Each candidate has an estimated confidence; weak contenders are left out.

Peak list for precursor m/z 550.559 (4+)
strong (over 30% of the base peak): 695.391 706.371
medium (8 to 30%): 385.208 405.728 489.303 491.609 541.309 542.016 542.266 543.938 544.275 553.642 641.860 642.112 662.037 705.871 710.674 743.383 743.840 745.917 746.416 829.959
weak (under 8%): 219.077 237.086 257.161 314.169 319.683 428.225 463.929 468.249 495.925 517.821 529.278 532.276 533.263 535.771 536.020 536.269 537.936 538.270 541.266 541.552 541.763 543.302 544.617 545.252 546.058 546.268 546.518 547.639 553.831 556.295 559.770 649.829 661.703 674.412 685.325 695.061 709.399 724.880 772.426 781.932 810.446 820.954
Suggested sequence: ERAALPATPEEERKKLLTF
Probability correct: 90%
PTMs: none
Calculated monoisotopic mass: 2198.2059 Da
Share of listed intensity explained: 25%
Backbone bonds with an ion: 6 of 18
From protein: NADH:ubiquinone reductase (non-electrogenic) (CHLRE_19g750547v5, A0A2K3CNE3)
Ion assignments:
  319.683 b6^2
  405.728 b8^2
  428.225 b4
  463.929 y11^3
  517.821 y8^2
  541.309 b5
  546.058 precursor-H2O^4
  553.642 y14^3
  695.391 y11^2
  709.399 b7
  745.917 y12^2
  746.416 y12^2 isotope
  772.426 y13-H2O^2
  810.446 b8
  820.954 y14-H2O^2
  829.959 y14^2

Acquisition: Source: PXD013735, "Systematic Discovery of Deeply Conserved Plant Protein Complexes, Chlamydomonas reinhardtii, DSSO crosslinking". The sample was obtained from Chlamydomonas reinhardtii. Sample conditions: run type: fraction series; strain: UTEX 90; material: whole-cell native extract; treatment: DSSO crosslinking (0.5 mM, 1 hour); extract: size exclusion chromatography fraction of native extract; fraction: SEC fraction 15. Protein cleavage by chymotrypsin. The instrument in this experiment was Orbitrap Fusion Lumos; ions were fragmented by CID.